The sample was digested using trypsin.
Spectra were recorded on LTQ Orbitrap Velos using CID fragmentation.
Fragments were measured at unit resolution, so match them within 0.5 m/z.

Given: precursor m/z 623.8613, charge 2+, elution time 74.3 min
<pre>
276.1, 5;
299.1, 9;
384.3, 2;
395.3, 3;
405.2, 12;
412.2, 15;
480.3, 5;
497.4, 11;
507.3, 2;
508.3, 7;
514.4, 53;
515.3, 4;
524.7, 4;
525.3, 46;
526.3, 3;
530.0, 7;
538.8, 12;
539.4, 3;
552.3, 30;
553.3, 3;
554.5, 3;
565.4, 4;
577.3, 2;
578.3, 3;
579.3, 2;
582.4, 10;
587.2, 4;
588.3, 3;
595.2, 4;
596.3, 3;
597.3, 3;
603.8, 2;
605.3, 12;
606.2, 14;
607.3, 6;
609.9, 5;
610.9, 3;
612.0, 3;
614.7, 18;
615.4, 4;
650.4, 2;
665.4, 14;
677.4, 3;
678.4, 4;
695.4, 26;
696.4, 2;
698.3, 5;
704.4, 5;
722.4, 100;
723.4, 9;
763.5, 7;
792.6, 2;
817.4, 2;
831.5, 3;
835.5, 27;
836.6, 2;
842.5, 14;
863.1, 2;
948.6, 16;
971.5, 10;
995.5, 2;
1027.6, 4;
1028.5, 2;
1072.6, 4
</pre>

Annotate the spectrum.
y2	276.1
b3	299.1
a4	384.3
b4-NH3	395.3
y3	405.2
b4	412.2
a5	497.4
b5-H2O	507.3
b5-NH3	508.3
b5	525.3
b5 13C	526.3
y9++	538.8
y4	552.3
y4 13C	553.3
b6-NH3	565.4
b6	582.4
precursor-H2O++	614.7
y5	665.4
b7-H2O	677.4
b7-NH3	678.4
b7	695.4
b7 13C	696.4
y6-H2O	704.4
y6	722.4
y6 13C	723.4
y7-H2O	817.4
y7	835.5
y7 13C	836.6
b8	842.5
y8	948.6
b9	971.5
b10	1072.6

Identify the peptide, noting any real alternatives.
GLQILGLFETR (confident, 99%)

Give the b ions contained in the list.
b3, b4, b5, b6, b7, b8, b9 and b10.

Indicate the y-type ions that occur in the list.
y2, y3, y4, y5, y6, y7, y8 and y9.